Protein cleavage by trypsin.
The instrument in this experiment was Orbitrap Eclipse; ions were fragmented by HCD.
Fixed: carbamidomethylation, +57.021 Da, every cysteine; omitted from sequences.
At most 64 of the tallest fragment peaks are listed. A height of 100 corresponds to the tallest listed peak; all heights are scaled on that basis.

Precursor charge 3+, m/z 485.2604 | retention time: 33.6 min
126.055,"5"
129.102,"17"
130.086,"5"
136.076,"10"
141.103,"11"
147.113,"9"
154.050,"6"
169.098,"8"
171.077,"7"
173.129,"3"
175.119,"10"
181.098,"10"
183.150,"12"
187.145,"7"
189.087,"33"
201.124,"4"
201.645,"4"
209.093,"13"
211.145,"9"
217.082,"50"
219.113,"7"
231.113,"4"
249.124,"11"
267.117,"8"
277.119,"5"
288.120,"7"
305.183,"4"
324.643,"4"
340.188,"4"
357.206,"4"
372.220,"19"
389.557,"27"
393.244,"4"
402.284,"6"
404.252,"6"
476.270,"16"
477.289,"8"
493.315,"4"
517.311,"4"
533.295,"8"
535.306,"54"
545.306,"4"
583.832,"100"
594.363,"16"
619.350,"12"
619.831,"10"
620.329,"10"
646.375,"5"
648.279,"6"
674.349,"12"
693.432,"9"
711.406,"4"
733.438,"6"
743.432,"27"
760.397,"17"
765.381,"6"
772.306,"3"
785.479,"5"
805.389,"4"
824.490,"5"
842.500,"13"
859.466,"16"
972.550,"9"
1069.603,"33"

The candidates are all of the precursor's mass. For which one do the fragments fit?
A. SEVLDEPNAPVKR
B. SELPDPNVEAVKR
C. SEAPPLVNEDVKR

C = SEAPPLVNEDVKR. The number of matched b and y ions is 5 for A, 5 for B and 13 for C.

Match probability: 99%
Fragment ions:
141.10: int AP-CO
169.10: int AP
175.12: y1
183.15: int PL-CO
189.09: a2
201.65: y3^2+
211.15: int PL
217.08: b2
288.12: b3
389.56: y10^3+
402.28: y3
517.31: y4
535.31: y9^2+
583.83: y10^2+
619.35: y11^2+
760.40: y6
859.47: y7
972.55: y8
1069.60: y9